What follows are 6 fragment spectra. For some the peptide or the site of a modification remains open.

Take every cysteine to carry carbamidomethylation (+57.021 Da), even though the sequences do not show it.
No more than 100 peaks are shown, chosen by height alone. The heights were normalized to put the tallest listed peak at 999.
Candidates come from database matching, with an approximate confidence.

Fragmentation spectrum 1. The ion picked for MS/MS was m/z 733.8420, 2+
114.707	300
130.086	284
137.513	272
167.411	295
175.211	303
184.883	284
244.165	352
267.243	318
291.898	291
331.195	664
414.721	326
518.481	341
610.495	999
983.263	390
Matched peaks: 244.165 y2, 331.195 y3, 130.086 y1-NH3
Proposed sequence: DTDNYNQTALSPK (prob. 60%) or anything else (prob. 40%)

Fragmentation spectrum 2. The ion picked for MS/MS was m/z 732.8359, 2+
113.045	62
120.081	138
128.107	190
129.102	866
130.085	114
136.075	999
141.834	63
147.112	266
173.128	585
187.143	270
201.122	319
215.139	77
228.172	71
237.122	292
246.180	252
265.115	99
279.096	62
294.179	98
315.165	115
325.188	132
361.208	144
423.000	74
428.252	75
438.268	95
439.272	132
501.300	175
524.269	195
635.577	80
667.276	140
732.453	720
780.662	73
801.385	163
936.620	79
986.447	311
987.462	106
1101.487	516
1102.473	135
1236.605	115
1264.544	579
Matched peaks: 147.112 y1, 246.180 y2, 361.208 y3, 524.269 y4, 986.447 y8, 1101.487 y9, 1264.544 y10, 201.122 b2, 129.102 y1-H2O, 130.085 y1-NH3, 173.128 a2, 237.122 int. TY-CO, 265.115 int. TY, 279.096 int. YD, 136.075 immonium Y
Proposed sequence: VTYDGQNYYDVK (prob. 99%)

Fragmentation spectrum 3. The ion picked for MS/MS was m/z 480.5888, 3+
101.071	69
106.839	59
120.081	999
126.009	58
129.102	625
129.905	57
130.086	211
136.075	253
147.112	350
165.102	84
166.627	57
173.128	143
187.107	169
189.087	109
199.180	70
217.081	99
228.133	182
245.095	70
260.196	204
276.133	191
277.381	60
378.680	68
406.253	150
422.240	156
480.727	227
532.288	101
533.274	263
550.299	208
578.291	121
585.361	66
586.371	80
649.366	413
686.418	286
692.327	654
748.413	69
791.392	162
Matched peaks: 147.112 y1, 422.240 y3, 550.299 y4, 649.366 y5, 692.327 b6, 791.392 b7, 129.102 y1-H2O, 130.086 y1-NH3, 532.288 y4-H2O, 533.274 y4-NH3, 187.107 int. VS, 228.133 int. VQ, 276.133 int. QF, 101.071 immonium Q, 120.081 immonium F
Proposed sequence: KVSDFDVVQFQK (prob. 90%)

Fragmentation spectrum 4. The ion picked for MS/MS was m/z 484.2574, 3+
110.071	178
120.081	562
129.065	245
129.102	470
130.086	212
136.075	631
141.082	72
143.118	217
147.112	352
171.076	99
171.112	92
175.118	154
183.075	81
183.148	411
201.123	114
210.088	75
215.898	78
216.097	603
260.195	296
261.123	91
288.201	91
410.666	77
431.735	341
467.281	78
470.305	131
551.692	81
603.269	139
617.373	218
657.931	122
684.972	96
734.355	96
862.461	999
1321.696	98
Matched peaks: 147.112 y1, 260.195 y2, 862.461 y7, 431.735 y7^2, 216.097 b2, 129.102 y1-H2O, 130.086 y1-NH3, 261.123 int. YP, 120.081 immonium F, 136.075 immonium Y
Proposed sequence: TNYPLPFDKDLK (prob. 90%)

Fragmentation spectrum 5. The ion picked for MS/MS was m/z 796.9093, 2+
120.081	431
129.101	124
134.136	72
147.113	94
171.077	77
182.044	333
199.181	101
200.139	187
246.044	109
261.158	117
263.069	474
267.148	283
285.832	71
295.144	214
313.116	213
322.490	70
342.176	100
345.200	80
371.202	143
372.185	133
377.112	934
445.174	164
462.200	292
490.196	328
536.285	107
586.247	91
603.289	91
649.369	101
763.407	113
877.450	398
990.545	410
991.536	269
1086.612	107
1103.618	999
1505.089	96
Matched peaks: 147.113 y1, 261.158 y2, 536.285 y4, 649.369 y5, 763.407 y6, 877.450 y7, 990.545 y8, 1103.618 y9, 263.069 b2, 377.112 b3, 490.196 b4, 603.289 b5, 129.101 y1-H2O, 371.202 y3-H2O, 372.185 y3-NH3, 1086.612 y9-NH3, 313.116 b3-CH4SO, 586.247 b5-NH3, 462.200 a4, 342.176 int. INN, 120.081 immonium F
Proposed sequence: DM(ox)NILINNLFQNK (prob. 99%)

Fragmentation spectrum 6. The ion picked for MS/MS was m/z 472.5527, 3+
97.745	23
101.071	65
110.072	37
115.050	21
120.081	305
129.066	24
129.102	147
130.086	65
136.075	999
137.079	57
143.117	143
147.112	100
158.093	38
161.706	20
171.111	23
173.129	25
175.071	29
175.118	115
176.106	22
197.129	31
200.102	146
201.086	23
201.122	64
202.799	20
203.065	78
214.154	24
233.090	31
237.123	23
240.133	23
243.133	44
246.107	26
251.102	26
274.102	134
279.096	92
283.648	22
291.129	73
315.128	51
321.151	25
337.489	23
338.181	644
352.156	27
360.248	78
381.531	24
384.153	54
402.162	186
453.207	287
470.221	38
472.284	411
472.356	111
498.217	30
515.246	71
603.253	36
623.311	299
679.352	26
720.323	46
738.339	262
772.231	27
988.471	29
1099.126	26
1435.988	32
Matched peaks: 175.118 y1, 338.181 y2, 453.207 y3, 283.648 y4^2, 623.311 y5, 738.339 y6, 203.065 b2, 274.102 b3, 402.162 b4, 515.246 b5, 158.093 y1-NH3, 321.151 y2-NH3, 720.323 y6-H2O, 384.153 b4-H2O, 498.217 b5-NH3, 175.071 a2, 246.107 a3, 143.117 int. GL-CO, 171.111 int. GL, 200.102 int. AQ, 251.102 int. YD-CO, 279.096 int. YD, 315.128 int. DAQ, 101.071 immonium Q, 136.075 immonium Y, 137.079 immonium Y M+1
Proposed sequence: SDAQIYDGLDYR (prob. 99%)

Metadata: Material from Flavobacterium johnsoniae was analysed. The proteins had been digested by trypsin. The experiment used Q Exactive Plus as its mass spectrometer. Fragment m/z values are singly charged equivalents where a charge could be assigned, and as recorded otherwise.